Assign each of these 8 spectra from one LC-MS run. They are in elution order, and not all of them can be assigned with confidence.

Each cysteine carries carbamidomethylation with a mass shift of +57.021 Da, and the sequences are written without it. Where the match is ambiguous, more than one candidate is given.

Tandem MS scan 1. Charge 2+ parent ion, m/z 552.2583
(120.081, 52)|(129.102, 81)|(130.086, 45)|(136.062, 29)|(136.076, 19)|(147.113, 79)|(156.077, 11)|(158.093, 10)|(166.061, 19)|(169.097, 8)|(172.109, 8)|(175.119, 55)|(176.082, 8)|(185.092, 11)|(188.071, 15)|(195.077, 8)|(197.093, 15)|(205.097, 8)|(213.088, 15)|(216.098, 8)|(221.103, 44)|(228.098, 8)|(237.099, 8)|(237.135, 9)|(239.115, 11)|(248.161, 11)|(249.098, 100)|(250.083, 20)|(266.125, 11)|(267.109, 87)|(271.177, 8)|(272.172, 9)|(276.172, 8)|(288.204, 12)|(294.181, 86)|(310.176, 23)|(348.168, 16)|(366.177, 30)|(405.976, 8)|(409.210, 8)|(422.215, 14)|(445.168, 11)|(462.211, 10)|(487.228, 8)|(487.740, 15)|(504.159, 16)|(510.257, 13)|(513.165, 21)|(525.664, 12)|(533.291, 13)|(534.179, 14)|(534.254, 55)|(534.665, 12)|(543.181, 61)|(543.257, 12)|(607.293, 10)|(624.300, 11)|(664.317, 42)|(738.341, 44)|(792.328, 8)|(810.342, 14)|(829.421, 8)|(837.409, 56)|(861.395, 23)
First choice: EHVNNTDFK (99%)
Identified fragments: 120.081 is imm(F), 129.102 is y1-H2O, 130.086 is y1-NH3, 147.113 is y1, 216.098 is internal-NT, 237.135 is internal-HV, 239.115 is a2, 249.098 is b2-H2O, 267.109 is b2, 276.172 is y2-H2O, 294.181 is y2, 348.168 is b3-H2O, 366.177 is b3, 409.210 is y3, 445.168 is internal-NNTD, 462.211 is b4-H2O, 487.740 is y8++, 510.257 is y4, 543.257 is parent-H2O++, 624.300 is y5, 738.341 is y6, 792.328 is b7-H2O, 810.342 is b7, 837.409 is y7

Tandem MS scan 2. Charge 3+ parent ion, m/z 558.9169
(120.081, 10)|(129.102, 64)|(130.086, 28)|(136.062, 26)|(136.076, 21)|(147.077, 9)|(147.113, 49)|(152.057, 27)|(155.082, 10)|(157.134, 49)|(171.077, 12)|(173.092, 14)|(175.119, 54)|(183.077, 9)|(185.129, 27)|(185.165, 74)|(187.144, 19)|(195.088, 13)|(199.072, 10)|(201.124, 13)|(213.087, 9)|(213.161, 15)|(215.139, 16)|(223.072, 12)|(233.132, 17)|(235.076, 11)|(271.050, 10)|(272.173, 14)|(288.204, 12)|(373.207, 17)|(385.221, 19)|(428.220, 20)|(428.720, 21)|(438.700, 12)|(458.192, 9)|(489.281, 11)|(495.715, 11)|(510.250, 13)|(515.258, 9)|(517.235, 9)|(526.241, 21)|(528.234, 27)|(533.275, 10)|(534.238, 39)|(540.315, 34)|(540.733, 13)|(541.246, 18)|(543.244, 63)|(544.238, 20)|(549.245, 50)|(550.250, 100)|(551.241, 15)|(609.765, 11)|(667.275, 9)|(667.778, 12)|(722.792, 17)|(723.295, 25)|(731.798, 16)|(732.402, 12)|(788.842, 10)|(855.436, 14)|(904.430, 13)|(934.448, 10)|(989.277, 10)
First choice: VIEDNEY[+79.9663]TAREGAK (90%)
Identified fragments: 129.102 is y1-H2O, 130.086 is y1-NH3, 136.076 is imm(Y), 147.113 is y1, 185.165 is a2, 201.124 is y2-NH3, 213.161 is b2, 609.765 is y10++, 667.275 is y11++, 667.778 is y11++ isotope, 722.792 is y12-H2O++, 723.295 is y12-H2O++ isotope, 731.798 is y12++, 732.402 is y7

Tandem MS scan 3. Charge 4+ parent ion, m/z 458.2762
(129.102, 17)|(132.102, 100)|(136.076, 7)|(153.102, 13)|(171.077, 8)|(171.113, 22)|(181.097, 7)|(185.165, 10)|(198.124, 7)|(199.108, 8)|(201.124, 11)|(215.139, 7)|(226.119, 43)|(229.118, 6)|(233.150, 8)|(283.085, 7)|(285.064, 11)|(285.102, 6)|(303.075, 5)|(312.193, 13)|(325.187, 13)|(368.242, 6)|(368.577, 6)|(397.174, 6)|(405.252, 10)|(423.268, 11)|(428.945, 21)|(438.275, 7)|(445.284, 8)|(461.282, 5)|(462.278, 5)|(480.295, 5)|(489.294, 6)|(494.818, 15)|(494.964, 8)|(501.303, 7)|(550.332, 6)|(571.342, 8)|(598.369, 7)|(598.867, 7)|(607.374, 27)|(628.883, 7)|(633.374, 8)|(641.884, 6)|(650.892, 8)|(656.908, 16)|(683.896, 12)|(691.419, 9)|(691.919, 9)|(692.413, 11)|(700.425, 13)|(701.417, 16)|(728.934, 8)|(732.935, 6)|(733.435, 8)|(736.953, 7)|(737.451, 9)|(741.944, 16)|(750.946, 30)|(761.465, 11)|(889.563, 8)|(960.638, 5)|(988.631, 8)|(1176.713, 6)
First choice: no reliable match

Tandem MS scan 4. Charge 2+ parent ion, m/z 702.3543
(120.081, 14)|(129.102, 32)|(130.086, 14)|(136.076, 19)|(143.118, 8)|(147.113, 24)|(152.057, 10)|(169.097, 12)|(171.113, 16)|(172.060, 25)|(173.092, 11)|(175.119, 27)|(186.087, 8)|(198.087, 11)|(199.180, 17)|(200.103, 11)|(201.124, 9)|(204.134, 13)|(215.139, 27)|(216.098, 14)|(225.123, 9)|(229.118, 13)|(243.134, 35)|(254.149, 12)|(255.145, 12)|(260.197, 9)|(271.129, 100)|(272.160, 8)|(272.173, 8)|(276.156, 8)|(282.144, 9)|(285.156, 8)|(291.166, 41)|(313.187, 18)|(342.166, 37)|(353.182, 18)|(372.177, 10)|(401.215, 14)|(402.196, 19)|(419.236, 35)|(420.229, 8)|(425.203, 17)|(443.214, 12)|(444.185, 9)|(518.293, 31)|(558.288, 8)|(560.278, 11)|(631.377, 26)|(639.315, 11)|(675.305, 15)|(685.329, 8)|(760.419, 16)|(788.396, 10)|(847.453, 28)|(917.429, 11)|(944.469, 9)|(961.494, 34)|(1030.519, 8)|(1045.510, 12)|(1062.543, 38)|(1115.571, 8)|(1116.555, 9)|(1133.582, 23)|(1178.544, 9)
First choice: [+42.0106]-EVATNSELVQSGK (90%)
Identified fragments: 129.102 is y1-H2O, 130.086 is y1-NH3, 143.118 is internal-VA-CO, 147.113 is y1, 171.113 is internal-VA, 172.060 is b1, 173.092 is internal-AT, 198.087 is internal-TN-H2O, 204.134 is y2, 216.098 is internal-TN, 243.134 is a2, 254.149 is internal-VAT-H2O, 271.129 is b2, 272.160 is internal-VAT, 291.166 is y3, 342.166 is b3, 401.215 is y4-H2O, 402.196 is y4-NH3, 425.203 is b4-H2O, 443.214 is b4, 518.293 is y5, 558.288 is y11-H2O++, 631.377 is y6, 760.419 is y7, 847.453 is y8, 944.469 is y9-NH3, 961.494 is y9, 1045.510 is y10-NH3, 1062.543 is y10, 1115.571 is y11-H2O, 1116.555 is y11-NH3, 1133.582 is y11

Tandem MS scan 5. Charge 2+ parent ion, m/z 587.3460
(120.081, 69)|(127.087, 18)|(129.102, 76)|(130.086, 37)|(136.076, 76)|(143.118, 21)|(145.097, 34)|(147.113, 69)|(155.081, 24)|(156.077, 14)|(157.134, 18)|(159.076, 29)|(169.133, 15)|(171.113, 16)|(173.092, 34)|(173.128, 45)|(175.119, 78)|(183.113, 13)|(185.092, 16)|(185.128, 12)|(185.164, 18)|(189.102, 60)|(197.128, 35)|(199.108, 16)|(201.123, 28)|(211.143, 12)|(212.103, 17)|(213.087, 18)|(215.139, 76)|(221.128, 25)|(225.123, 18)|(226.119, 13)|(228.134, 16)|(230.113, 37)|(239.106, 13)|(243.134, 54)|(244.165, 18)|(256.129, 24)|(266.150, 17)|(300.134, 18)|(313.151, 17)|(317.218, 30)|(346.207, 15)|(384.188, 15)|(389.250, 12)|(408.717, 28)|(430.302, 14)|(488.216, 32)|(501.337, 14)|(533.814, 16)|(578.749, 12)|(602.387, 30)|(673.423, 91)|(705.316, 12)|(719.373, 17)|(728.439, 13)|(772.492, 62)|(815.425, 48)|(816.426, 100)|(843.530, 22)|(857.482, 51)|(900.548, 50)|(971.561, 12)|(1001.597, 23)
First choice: ATTGAVATALGLK (99%)
Identified fragments: 129.102 is y1-H2O, 130.086 is y1-NH3, 145.097 is a2, 147.113 is y1, 155.081 is b2-H2O, 173.092 is b2, 212.103 is internal-TGA-H2O, 228.134 is internal-GAV, 230.113 is internal-TGA, 256.129 is b3-H2O, 313.151 is b4-H2O, 317.218 is y3, 384.188 is b5-H2O, 430.302 is y4, 501.337 is y5, 602.387 is y6, 673.423 is y7, 772.492 is y8, 843.530 is y9, 900.548 is y10, 1001.597 is y11

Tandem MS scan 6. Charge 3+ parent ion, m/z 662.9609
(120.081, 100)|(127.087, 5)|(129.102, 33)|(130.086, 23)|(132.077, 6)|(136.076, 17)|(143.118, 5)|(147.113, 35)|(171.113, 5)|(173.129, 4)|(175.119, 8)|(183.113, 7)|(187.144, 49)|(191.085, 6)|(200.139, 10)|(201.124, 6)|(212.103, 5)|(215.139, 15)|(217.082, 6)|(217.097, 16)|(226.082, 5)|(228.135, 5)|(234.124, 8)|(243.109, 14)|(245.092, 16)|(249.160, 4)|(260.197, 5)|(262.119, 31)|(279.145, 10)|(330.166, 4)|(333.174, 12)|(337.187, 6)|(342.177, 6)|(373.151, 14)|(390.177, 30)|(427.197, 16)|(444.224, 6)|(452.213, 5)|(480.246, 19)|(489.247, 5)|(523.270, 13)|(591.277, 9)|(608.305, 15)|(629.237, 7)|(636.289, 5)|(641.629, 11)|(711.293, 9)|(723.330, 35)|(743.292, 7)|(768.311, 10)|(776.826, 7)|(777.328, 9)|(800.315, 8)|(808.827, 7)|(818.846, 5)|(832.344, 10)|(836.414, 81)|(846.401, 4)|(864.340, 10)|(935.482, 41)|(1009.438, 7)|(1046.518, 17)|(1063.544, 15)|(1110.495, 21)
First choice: M[+15.9949]ALNHPYFNDLDNQIK plus a calcium ion in place of two protons (+37.947 Da), site not determined (35%)
Identified fragments: 120.081 is imm(F), 129.102 is y1-H2O, 130.086 is y1-NH3, 136.076 is imm(Y), 147.113 is y1, 191.085 is a2, 260.197 is y2, 629.237 is b10++, 641.629 is parent-CH4SO+++, 743.292 is b12++, 800.315 is b13++, 864.340 is b14++

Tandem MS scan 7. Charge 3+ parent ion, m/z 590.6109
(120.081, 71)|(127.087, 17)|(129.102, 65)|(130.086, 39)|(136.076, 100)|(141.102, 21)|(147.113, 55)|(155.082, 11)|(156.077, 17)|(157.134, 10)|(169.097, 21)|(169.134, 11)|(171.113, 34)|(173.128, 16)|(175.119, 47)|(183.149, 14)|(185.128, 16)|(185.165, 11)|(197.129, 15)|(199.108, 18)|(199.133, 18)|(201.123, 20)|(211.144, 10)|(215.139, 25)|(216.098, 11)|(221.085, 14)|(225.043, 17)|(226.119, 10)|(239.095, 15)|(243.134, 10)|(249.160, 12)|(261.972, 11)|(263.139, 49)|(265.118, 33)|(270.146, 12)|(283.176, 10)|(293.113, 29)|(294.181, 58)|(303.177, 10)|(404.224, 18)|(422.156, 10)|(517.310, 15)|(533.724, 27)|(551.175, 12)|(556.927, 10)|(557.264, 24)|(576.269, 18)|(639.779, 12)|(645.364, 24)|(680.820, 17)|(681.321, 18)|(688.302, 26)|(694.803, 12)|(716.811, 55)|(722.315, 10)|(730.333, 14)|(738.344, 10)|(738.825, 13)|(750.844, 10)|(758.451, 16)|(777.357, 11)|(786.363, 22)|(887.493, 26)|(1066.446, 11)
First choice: TPALVFEHVNNTDFK with a calcium ion in place of two protons (+37.947 Da); the site is not settled (40%)
Identified fragments: 120.081 is imm(F), 129.102 is y1-H2O, 130.086 is y1-NH3, 147.113 is y1, 171.113 is a2, 199.108 is b2, 270.146 is b3, 294.181 is y2, 556.927 is y14+++, 681.321 is b12++, 738.344 is y6, 738.825 is b13++, 750.844 is y12++, 777.357 is y13-H2O++, 786.363 is y13++

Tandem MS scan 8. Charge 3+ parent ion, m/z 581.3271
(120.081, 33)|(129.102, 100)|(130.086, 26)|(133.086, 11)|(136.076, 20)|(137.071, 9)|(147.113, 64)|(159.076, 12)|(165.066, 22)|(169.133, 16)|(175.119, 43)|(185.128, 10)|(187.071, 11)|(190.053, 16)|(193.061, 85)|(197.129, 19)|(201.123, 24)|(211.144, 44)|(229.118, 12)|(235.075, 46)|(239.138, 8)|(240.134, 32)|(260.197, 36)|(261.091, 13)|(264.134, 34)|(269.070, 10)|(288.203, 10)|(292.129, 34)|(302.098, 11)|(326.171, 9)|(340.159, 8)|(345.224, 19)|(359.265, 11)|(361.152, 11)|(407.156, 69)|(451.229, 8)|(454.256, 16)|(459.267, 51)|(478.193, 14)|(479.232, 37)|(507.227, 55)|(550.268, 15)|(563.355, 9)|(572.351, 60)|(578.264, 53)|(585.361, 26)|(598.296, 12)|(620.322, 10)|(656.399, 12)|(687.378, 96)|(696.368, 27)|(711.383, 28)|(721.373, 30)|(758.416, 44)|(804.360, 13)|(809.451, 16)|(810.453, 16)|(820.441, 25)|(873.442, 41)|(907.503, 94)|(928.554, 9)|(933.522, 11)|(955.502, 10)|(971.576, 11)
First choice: DLKPQNILVTSSGQ[+0.9840]IK (95%)
Identified fragments: 129.102 is y1-H2O, 130.086 is y1-NH3, 147.113 is y1, 201.123 is a2, 229.118 is b2, 260.197 is y2, 620.322 is y6, 696.368 is b6, 721.373 is y7, 809.451 is b7, 810.453 is b7 isotope, 820.441 is y8, 933.522 is y9

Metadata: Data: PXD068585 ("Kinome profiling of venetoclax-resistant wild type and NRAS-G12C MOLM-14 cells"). The analysed material came from Homo sapiens. Recorded for this sample: strain: MOLM-14; material: cells; genotype: NRAS G12C; extract: multiplexed kinase inhibitor bead enrichment. Cleavage enzyme: trypsin. Acquired on Q Exactive HF with HCD.